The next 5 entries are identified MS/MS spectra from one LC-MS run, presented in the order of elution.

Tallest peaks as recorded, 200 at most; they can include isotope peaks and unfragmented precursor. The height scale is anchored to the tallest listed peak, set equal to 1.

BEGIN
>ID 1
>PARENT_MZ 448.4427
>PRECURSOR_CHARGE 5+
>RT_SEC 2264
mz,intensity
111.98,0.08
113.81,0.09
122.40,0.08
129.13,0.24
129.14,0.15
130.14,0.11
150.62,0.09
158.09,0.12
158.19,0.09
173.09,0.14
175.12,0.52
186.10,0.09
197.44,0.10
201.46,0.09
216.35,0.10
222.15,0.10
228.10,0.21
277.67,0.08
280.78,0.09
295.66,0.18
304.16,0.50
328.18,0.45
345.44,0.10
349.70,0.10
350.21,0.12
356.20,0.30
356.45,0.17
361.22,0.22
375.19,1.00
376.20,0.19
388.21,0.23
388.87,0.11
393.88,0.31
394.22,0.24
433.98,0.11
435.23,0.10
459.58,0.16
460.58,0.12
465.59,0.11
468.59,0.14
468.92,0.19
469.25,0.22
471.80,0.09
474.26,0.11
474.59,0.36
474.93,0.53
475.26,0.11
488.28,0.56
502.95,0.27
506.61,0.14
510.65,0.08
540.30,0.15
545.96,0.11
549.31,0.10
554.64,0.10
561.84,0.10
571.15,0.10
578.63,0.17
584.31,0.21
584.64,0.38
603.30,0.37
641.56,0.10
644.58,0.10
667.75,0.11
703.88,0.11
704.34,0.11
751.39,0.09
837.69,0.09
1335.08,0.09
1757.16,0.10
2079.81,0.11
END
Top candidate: [TMT6plex]-GRPDRPRDLELTDLAER (prob. 99%)
Modifications: a TMT 6/10/11-plex tag on the N-terminus
Calculated monoisotopic mass: 2237.2079 Da
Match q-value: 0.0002
Protein: Neurofascin (Nfasc, Q810U3)
Organism: Mus musculus
Explained peaks:
reporter	129.13
reporter	129.14
reporter	130.14
y1-NH3	158.09
y1	175.12
b2²⁺	222.15
y2	304.16
b4²⁺	328.18
y3	375.19
y3+i	376.20
b8³⁺	393.88
b8³⁺+i	394.22
b10³⁺	474.59
b10³⁺+i	474.93
b10³⁺+2i	475.26
y4	488.28
b12³⁺	545.96
b13³⁺	584.31
b13³⁺+i	584.64
y5	603.30
y6	704.34

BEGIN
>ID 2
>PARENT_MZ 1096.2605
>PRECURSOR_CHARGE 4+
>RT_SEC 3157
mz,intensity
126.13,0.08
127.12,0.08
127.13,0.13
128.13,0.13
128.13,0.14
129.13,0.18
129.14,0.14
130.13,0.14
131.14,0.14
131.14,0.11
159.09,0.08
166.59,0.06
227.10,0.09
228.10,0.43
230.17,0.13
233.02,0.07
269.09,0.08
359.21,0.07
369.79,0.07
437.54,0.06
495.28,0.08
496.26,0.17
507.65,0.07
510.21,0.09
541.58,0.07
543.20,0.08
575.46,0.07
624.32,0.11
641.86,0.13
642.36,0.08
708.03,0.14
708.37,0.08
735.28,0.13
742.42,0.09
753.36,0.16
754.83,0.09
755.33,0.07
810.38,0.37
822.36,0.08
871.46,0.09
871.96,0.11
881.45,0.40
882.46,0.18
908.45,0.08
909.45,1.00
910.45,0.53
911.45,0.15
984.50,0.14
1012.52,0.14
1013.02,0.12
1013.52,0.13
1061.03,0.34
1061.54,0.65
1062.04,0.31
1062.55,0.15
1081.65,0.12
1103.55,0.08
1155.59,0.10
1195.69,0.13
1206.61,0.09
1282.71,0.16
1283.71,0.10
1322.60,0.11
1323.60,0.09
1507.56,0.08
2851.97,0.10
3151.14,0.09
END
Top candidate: [TMT6plex]-EHQEGVPNSDEGYWDSTTPGPEEESISNSSSSK[TMT6plex]K[TMT6plex] (prob. 90%)
Modifications: a TMT 6/10/11-plex tag on the N-terminus, a TMT 6/10/11-plex tag on K33 and a TMT 6/10/11-plex tag on K34
Calculated monoisotopic mass: 4381.0715 Da
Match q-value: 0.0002
Protein: APC membrane recruitment protein 2 (Amer2, Q8CCJ4)
Organism: Mus musculus
Explained peaks:
reporter	126.13
reporter	127.12
reporter	127.13
reporter	128.13
reporter	128.13
reporter	129.13
reporter	129.14
reporter	130.13
reporter	131.14
reporter	131.14
imm W	159.09
intact tag	230.17
b1	359.21
b2	496.26
internal-PGPEE	510.21
internal-PNSDE	543.20
b3	624.32
y8²⁺	641.86
y8²⁺+i	642.36
b4	753.36
b12²⁺	754.83
b12²⁺+i	755.33
b5	810.38
a6	881.45
a6+i	882.46
b6	909.45
b6+i	910.45
b6+2i	911.45
y15²⁺	1012.52
y15²⁺+i	1013.02
y15²⁺+2i	1013.52
y6	1081.65
y7	1195.69
y8	1282.71
y8+i	1283.71
b10	1322.60
b10+i	1323.60

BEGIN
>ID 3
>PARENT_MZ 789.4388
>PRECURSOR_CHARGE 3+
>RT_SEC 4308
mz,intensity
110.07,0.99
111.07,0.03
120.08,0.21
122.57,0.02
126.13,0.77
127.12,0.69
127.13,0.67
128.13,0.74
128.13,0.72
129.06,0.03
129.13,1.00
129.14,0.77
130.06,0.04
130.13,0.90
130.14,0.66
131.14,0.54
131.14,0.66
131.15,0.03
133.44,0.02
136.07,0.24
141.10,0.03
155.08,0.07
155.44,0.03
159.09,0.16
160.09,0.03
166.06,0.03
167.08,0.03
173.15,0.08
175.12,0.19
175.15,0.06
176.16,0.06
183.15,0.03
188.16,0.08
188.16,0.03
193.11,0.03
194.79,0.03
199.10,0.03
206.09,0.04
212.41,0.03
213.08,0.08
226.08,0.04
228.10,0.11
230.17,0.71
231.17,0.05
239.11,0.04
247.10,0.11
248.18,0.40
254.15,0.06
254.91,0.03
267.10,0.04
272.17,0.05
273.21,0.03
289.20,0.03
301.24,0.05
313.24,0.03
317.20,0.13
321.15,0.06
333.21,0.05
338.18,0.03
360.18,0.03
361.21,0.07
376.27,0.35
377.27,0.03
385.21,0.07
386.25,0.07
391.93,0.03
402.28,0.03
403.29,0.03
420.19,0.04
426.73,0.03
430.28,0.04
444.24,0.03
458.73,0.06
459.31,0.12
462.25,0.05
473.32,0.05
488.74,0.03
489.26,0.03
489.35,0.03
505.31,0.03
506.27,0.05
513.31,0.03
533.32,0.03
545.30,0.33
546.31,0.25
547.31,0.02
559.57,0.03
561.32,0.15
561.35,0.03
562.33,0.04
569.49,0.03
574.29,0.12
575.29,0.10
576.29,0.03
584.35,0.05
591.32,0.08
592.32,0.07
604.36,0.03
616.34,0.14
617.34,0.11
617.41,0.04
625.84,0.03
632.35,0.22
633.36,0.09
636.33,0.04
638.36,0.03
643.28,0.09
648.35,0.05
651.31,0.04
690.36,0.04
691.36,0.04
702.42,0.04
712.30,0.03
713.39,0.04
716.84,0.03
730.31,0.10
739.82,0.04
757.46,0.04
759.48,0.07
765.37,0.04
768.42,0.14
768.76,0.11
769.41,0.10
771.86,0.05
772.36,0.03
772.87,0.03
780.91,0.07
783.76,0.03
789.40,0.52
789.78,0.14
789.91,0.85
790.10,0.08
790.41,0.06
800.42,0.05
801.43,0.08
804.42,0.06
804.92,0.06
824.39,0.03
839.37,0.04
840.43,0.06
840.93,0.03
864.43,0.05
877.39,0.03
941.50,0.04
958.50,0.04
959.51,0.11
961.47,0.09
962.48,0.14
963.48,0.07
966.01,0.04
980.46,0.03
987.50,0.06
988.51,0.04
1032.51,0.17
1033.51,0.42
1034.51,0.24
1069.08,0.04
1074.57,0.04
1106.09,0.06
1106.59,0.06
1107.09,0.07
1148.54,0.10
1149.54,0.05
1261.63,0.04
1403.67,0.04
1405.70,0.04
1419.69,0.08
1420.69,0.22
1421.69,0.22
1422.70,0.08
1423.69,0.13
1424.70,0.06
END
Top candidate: [TMT6plex]-MQFEQK[TMT6plex]EIDAALQK[TMT6plex] (prob. 90%)
Modifications: a TMT 6/10/11-plex tag on the N-terminus, a TMT 6/10/11-plex tag on K6 and a TMT 6/10/11-plex tag on K14
Calculated monoisotopic mass: 2365.3284 Da
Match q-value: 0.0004
Protein: Nexilin (Nexn, Q7TPW1)
Organism: Mus musculus
Explained peaks:
imm F	120.08
reporter	126.13
reporter	127.12
reporter	127.13
reporter	128.13
reporter	128.13
reporter	129.13
reporter	129.14
reporter	130.13
reporter	130.14
reporter	131.14
reporter	131.14
reporter	131.15
intact tag	230.17
intact tag+i	231.17
a1	333.21
b1	361.21
y1	376.27
y1+i	377.27
b2	489.26
y3	617.41
b6²⁺	625.84
b3	636.33
b7²⁺	690.36
y5	759.48
b4	765.37
prec-NH3³⁺	783.76
b9²⁺	804.42
b9²⁺+i	804.92
b13-NH3²⁺	987.50
Probable co-eluting peptide: [TMT6plex]-SLDAPSWPGVYR (2+, m/z 788.91): y1 175.12, y2 338.18, b2 430.28, b3 545.30, y5 591.32, b4 616.34, b5 713.39, b6 800.42, y7 864.43, y8 961.47, y9 1032.51

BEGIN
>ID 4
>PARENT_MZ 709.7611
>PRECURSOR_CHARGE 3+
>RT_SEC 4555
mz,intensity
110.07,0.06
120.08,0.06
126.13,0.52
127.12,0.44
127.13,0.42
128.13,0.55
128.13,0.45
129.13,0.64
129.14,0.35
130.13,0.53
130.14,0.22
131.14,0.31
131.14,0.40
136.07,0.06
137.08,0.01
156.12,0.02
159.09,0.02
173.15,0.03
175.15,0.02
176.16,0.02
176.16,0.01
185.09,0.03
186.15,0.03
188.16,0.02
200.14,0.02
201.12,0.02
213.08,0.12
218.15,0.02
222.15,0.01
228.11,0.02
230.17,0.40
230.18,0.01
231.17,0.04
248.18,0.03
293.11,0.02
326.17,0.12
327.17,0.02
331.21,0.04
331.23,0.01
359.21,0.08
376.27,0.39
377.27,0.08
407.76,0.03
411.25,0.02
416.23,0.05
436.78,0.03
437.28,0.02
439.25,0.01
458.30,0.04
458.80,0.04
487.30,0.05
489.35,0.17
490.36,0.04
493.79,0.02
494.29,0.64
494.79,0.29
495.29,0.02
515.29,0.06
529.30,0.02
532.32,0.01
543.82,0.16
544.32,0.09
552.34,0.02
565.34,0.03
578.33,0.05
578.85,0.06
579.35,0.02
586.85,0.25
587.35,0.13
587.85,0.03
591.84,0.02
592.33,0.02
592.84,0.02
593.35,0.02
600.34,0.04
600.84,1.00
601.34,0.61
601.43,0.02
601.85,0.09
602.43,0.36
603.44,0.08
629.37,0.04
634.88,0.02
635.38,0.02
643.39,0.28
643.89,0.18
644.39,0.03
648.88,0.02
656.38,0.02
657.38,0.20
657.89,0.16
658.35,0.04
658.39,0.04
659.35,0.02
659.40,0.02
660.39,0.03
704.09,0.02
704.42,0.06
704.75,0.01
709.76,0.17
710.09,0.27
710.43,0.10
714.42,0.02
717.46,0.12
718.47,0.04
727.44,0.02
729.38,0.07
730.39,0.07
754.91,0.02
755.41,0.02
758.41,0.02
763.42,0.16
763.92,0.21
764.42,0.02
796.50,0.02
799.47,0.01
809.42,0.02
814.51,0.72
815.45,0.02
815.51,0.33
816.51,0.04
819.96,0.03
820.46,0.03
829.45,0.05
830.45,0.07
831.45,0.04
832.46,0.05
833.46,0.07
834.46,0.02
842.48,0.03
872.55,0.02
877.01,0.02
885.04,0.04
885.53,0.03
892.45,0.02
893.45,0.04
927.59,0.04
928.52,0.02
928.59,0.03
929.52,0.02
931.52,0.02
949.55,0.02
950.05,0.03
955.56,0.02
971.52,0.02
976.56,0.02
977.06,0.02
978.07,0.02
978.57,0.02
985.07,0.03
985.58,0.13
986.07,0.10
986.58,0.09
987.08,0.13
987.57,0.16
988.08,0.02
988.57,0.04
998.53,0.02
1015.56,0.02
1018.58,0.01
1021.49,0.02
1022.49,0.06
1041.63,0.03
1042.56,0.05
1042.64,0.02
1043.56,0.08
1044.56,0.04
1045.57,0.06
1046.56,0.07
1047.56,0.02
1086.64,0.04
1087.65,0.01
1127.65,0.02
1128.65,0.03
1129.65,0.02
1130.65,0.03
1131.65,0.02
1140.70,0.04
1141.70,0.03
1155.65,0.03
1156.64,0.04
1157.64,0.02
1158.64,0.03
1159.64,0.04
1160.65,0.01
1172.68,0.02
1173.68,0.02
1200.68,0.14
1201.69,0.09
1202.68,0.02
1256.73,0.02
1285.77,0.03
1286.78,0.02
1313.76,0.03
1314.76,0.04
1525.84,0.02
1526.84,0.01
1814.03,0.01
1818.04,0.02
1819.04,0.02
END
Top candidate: [TMT6plex]-EGVK[TMT6plex]DVNIPDLIK[TMT6plex] (prob. 99%)
Modifications: a TMT 6/10/11-plex tag on the N-terminus, a TMT 6/10/11-plex tag on K4 and a TMT 6/10/11-plex tag on K13
Calculated monoisotopic mass: 2126.2919 Da
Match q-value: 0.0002
Protein: Janus kinase and microtubule interacting protein 2 (Jakmip2, D3YXK0)
Organism: Mus musculus
Explained peaks:
reporter	126.13
reporter	127.12
reporter	127.13
reporter	128.13
reporter	128.13
reporter	129.13
reporter	129.14
reporter	130.13
reporter	130.14
reporter	131.14
reporter	131.14
internal-PD-CO	185.09
internal-PD	213.08
intact tag	230.17
intact tag+i	231.17
internal-IPD	326.17
internal-IPD+i	327.17
a1	331.21
b1	359.21
y1	376.27
y1+i	377.27
y5²⁺	407.76
b2	416.23
b4²⁺	436.78
b4²⁺+i	437.28
internal-IPDL	439.25
a3	487.30
y2	489.35
y2+i	490.36
b5²⁺	494.29
b5²⁺+i	494.79
b5²⁺+2i	495.29
b3	515.29
b6²⁺	543.82
b6²⁺+i	544.32
b7-H2O²⁺	591.84
b7²⁺	600.84
b7²⁺+i	601.34
b7²⁺+2i	601.85
y3	602.43
y3+i	603.44
internal-GVK[TMT6plex]D	629.37
b8-NH3²⁺	648.88
b8²⁺	657.38
b8²⁺+i	657.89
b8²⁺+2i	658.39
prec-NH3³⁺	704.09
prec³⁺	709.76
prec³⁺+i	710.09
prec³⁺+2i	710.43
y4	717.46
y4+i	718.47
b10-NH3²⁺	754.91
b10-NH3²⁺+i	755.41
b10²⁺	763.42
b10²⁺+i	763.92
b10²⁺+2i	764.42
y5-H2O	796.50
y5	814.51
y5+i	815.51
y5+2i	816.51
b11²⁺	819.96
b11²⁺+i	820.46
b4	872.55
y12²⁺	885.04
y12²⁺+i	885.53
y6	927.59
y6+i	928.59
y7	1041.63
y7+i	1042.64
b6	1086.64
b6+i	1087.65
y8	1140.70
y8+i	1141.70
a7	1172.68
a7+i	1173.68
b7	1200.68
b7+i	1201.69
b7+2i	1202.68
a8	1285.77
a8+i	1286.78
b8	1313.76
b8+i	1314.76
b10	1525.84
b10+i	1526.84

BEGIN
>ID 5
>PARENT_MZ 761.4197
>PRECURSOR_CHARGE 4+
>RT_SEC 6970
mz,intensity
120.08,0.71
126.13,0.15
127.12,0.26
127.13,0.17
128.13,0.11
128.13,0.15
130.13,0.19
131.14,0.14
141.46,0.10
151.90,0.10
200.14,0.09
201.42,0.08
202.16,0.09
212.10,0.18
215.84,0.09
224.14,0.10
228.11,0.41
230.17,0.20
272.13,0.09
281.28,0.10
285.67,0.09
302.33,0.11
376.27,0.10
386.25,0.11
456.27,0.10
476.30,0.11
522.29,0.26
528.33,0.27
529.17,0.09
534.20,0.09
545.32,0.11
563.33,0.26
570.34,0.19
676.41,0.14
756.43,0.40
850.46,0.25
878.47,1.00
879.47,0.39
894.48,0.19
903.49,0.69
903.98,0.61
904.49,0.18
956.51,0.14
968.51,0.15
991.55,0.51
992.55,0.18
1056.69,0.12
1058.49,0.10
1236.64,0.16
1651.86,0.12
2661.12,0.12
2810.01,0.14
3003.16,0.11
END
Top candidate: [TMT6plex]-FVSISDLFVPK[TMT6plex]DLGTDSQIFISR (prob. 90%)
Modifications: a TMT 6/10/11-plex tag on the N-terminus and a TMT 6/10/11-plex tag on K11
Calculated monoisotopic mass: 3041.6843 Da
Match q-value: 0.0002
Protein: Rab GDP dissociation inhibitor beta (Gdi2, Q61598)
Organism: Mus musculus
Explained peaks:
imm F	120.08
reporter	126.13
reporter	127.12
reporter	127.13
reporter	128.13
reporter	128.13
reporter	130.13
reporter	131.14
intact tag	230.17
b2	476.30
y4	522.29
b3-H2O	545.32
b3	563.33
internal-PK[TMT6plex]D	570.34
b4	676.41
y7	850.46
b6	878.47
b6+i	879.47
y14-H2O²⁺	894.48
y14²⁺	903.49
y14²⁺+i	903.98
y14²⁺+2i	904.49
b7	991.55
b7+i	992.55
y11	1236.64

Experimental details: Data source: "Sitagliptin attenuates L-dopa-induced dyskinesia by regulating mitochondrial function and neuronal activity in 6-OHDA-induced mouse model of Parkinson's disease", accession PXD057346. Organism(s): Mus musculus. The peptides result from digestion with trypsin. Spectra were acquired by HCD fragmentation; the instrument was Orbitrap Exploris 240.